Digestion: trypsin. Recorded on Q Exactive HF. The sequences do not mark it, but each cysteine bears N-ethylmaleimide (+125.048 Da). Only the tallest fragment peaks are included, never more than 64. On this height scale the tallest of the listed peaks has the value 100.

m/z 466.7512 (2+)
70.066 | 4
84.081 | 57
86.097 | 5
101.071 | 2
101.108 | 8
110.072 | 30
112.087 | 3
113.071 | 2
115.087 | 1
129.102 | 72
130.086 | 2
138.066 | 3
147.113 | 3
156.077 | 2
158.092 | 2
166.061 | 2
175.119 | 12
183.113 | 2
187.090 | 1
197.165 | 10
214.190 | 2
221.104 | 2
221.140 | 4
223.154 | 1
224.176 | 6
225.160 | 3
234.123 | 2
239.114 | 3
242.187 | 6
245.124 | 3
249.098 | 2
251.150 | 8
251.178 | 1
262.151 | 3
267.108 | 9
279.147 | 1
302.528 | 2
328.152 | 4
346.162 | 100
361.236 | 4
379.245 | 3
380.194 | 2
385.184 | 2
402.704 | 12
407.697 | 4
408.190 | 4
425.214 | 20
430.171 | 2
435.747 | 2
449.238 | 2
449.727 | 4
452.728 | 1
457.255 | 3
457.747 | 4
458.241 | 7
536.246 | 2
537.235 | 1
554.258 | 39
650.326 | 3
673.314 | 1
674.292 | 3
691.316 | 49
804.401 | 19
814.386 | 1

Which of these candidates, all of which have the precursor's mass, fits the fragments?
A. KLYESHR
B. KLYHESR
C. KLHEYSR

C, namely KLHEYSR.

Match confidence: confident
Marked peaks: {"175.12": "y1", "262.15": "y2", "425.21": "y3", "554.26": "y4", "691.32": "y5", "346.16": "y5^2+", "804.40": "y6", "402.70": "y6^2+", "242.19": "b2", "379.25": "b3", "158.09": "y1-NH3", "245.12": "y2-NH3", "408.19": "y3-NH3", "536.25": "y4-H2O", "537.24": "y4-NH3", "674.29": "y5-NH3", "224.18": "b2-H2O", "225.16": "b2-NH3", "361.24": "b3-H2O", "101.11": "a1", "214.19": "a2", "457.75": "precursor-H2O^2+", "458.24": "precursor-NH3^2+", "223.15": "int(LH-CO)", "239.11": "int(HE-CO)", "249.10": "int(HE-H2O)", "251.15": "int(LH)", "267.11": "int(HE)", "380.19": "int(LHE)", "430.17": "int(HEY)", "84.08": "Imm-K-NH3", "86.10": "Imm-L/I", "110.07": "Imm-H", "112.09": "Imm-R-NH3"}